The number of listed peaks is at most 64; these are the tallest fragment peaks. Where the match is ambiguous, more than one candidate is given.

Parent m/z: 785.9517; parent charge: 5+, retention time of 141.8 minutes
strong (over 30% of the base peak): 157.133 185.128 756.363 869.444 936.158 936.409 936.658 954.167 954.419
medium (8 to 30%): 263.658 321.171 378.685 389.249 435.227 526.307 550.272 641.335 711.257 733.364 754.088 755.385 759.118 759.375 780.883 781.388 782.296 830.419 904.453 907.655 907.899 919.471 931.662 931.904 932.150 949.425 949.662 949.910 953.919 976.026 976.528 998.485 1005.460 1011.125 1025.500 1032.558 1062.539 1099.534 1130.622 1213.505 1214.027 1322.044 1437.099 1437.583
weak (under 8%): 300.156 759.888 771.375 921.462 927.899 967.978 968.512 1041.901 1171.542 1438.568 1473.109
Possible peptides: {"LADDDDLHPYDTEDNFDQFVKDFATEIN(+0.98)DHTIR": "probable"}
Modified residues: deamidation on N28
Chemical formula: C171H245N43O64
Calculated monoisotopic mass: 3924.7239 Da
Cleavages seen: 15 of 32
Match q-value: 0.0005
Protein match: Cell wall-binding repeat protein (CLOSTASPAR_06705, C0DBP8)
Protein positions: 316-348
Assignments:
756.363  y_6
157.133  a_2
869.444  y_7
185.128  b_2
1011.125  y_25+++
526.307  y_4
1099.534  y_9
435.227  y_7++
321.171  y_5++
1025.500  y_17++
378.685  y_6++
641.335  y_5
998.485  y_8
1213.505  b_31+++
781.388  y_13++ M+1
550.272  y_9++
263.658  y_4++
780.883  y_13++
830.419  y_14++
389.249  y_3
967.978  y_16++
300.156  b_3

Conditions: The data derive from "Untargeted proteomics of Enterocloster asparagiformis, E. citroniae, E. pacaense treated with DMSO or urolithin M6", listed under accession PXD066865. Sample conditions: material: cell lysate; treatment: vehicle (DMSO); time: 4 h. enzyme=trypsin. Instrument | Orbitrap Fusion.